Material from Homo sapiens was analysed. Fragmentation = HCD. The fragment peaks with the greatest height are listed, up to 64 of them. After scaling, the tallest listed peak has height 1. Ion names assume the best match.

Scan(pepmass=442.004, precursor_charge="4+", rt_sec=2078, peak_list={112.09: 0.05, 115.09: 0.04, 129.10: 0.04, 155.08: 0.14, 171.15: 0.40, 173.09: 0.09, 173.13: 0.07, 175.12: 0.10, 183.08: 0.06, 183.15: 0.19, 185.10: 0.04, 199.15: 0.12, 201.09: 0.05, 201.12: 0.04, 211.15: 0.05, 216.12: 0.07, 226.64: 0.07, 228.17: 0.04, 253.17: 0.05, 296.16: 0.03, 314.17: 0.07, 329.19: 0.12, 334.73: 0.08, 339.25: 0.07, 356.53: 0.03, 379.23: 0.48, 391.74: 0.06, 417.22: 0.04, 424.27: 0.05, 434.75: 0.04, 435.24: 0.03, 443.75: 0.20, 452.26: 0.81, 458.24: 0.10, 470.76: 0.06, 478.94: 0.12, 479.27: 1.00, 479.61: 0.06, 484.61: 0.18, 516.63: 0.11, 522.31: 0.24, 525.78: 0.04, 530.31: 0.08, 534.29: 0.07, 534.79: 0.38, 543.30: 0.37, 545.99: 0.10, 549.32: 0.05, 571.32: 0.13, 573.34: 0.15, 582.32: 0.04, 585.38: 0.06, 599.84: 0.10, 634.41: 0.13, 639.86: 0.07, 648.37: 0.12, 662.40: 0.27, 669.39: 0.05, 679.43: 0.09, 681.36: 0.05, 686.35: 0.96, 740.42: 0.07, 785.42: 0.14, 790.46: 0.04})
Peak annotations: 379.23 [y6++], 443.75 [y7++], 479.27 [y8++], 543.30 [y9++], 599.84 [y10++], 648.37 [y11++], 484.61 [y12+++], 522.31 [y13+++], 545.99 [y14+++], 201.09 [b2], 314.17 [b3], 669.39 [y5-NH3], 740.42 [y6-NH3], 434.75 [y7-H2O++], 435.24 [y7-NH3++], 470.76 [y8-NH3++], 534.29 [y9-H2O++], 534.79 [y9-NH3++], 639.86 [y11-NH3++], 183.08 [b2-H2O], 296.16 [b3-H2O], 452.26 [b4-H2O], 226.64 [b4-H2O++], 549.32 [b5-H2O], 662.40 [b6-H2O], 790.46 [b7-H2O], 173.09 [a2]
Rank 1: EALRPLQAEARQ(+0.98)LRL
Posterior probability: 0.90
Also possible: nothing close
PTMs: deamidation on Q12; Backbone bonds with an ion: 9 of 14; Protein match: Syncoilin (SYNC, Q9H7C4); Organism: Homo sapiens; Measured neutral mass: 1763.987 Da